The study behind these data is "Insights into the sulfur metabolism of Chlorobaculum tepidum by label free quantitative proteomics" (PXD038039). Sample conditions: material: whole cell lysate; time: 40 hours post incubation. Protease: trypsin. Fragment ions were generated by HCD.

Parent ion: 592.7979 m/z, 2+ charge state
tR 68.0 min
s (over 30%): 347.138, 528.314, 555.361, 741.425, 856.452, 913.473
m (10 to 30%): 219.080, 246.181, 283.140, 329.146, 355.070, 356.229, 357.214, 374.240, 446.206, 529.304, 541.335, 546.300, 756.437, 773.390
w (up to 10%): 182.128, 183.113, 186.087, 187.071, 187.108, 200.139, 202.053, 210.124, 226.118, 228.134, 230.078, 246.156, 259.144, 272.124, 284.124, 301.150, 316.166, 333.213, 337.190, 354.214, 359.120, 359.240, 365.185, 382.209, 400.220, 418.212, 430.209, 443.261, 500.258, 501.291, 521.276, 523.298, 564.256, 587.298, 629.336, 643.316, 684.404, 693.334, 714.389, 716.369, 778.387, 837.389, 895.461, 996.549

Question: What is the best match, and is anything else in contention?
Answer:
1) GDVGN(deam)GEPVLAR (prob. 99%)

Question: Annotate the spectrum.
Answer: 230.078 internal GN(deam)G | 246.156 y2 | 272.124 b3 | 284.124 internal GEP | 301.150 a4 | 329.146 b4 | 359.120 internal GN(deam)GE | 359.240 y3 | 555.361 y5 | 684.404 y6 | 741.425 y7 | 856.452 y8 | 895.461 y9-H2O | 913.473 y9

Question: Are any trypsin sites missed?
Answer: None were missed.

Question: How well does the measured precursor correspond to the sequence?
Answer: Computed m/z 592.7989, giving -1.7 ppm error.

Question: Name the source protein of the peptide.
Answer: Riboflavin biosynthesis protein RibBA (ribBA, Q8KC35), residues 246 to 257.